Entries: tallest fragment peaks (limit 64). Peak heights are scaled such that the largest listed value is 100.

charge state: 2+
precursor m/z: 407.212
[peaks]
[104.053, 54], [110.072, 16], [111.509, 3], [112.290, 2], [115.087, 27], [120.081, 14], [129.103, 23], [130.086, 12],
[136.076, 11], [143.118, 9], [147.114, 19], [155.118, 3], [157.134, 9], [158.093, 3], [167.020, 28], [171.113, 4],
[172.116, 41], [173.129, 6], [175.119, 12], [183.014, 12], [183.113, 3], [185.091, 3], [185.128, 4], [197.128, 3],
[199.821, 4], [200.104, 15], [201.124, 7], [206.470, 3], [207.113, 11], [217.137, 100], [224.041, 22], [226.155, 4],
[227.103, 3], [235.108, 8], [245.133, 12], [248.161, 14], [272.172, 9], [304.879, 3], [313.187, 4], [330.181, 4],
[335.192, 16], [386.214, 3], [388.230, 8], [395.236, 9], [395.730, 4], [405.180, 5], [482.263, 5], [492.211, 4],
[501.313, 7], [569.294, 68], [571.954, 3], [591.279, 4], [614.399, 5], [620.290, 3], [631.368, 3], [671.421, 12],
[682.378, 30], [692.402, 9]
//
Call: MLSFSTK - 0.99
Share of listed intensity explained: 54%
Bonds covered: 6 of 6
Protein: Phosphate acetyltransferase (pta, P39646)
Protein positions: 200-206
Precursor neutral mass: 812.409 Da
Cleavage: one end was not made by the enzyme
Stretches of unproven order: none
Explained peaks:
147.114,y1
248.161,y2
335.192,y3
482.263,y4
569.294,y5
682.378,y6
245.133,b2
129.103,y1-H2O
130.086,y1-NH3
217.137,a2
173.129,int. LS-CO
183.113,int. LS-H2O
201.124,int. LS
207.113,int. SF-CO
235.108,int. SF
104.053,immonium M
120.081,immonium F

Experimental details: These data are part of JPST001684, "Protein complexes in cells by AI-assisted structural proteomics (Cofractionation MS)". The sample originates from Bacillus subtilis subsp. subtilis str. 168. Recorded for this sample: strain: 168. For digestion, trypsin was used. The mass spectrometer used for acquisition was Q Exactive.